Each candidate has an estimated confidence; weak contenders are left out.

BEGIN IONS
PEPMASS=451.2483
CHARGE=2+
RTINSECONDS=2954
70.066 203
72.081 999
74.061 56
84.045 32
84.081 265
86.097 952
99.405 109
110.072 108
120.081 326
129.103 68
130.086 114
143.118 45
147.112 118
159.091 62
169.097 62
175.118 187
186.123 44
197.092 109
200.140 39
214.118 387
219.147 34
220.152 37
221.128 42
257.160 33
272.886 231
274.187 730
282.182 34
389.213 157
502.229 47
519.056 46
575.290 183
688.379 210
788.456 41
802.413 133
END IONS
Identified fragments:
ion	m/z
y1 +R	175.118
y2 +V	274.187
y3 +D	389.213
y4 +W	575.290
y5 +I	688.379
y6 +N	802.413
b2 +VN	214.118
y2-NH3	257.160
b2-NH3	197.092
a2	186.123
Imm-V	72.081
Imm-L/I	86.097
Imm-W	159.091
Peptide candidates: {"VNIWDVR": "99%"}
Modified residues: none
Backbone bonds with an ion: 6 of 6
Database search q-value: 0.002
Stretches of unproven order: none

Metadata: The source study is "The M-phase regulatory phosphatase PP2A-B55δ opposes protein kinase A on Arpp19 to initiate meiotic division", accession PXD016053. Sample: Xenopus laevis. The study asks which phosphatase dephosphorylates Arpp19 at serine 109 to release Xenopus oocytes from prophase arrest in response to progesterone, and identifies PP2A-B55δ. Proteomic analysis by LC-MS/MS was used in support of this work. The proteins had been digested by trypsin. The instrument was Q Exactive Plus.